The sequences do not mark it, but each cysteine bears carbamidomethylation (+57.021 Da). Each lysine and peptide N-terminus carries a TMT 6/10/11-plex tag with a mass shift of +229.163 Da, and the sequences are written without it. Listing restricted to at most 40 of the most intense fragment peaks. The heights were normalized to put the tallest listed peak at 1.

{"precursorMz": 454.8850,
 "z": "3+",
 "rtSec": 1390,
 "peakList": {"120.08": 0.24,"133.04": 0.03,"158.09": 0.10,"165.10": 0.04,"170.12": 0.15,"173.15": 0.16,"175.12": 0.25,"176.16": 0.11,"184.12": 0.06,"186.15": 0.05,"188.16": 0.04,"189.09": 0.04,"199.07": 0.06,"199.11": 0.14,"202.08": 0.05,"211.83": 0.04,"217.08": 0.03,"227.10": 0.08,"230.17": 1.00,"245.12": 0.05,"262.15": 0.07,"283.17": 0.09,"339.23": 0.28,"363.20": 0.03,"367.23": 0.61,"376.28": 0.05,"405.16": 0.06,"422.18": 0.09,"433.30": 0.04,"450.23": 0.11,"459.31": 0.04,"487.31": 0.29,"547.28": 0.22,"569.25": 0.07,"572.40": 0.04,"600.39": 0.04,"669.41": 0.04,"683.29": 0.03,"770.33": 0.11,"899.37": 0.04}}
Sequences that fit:
* HPESNFCSR (prob. 99%)
Precursor mass error: -1.3 ppm | Bonds covered: 8 of 8 | Source protein: Alcohol dehydrogenase 1 (Adh1, P00329) | Protein positions: 106-114 | Order taken from the database: none
Peak identities: {"230.17": "whole tag", "367.23": "b1", "339.23": "a1", "175.12": "y1", "120.08": "Imm-F", "199.11": "internal PE-CO", "770.33": "y6", "158.09": "y1-NH3", "422.18": "y3", "227.10": "internal PE", "569.25": "y4", "262.15": "y2", "184.12": "b1^2", "199.07": "internal ES-H2O", "405.16": "y3-NH3", "202.08": "internal SN", "245.12": "y2-NH3", "899.37": "y7", "189.09": "internal ES-CO", "133.04": "Imm-C(cam)", "683.29": "y5", "217.08": "internal ES"}

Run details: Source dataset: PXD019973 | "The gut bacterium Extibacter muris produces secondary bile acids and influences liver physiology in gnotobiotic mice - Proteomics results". The sample under study is from Mus musculus. Experimental condition: material: liver. The protein sample was treated with trypsin for digestion. Instrument for these spectra: Q Exactive HF.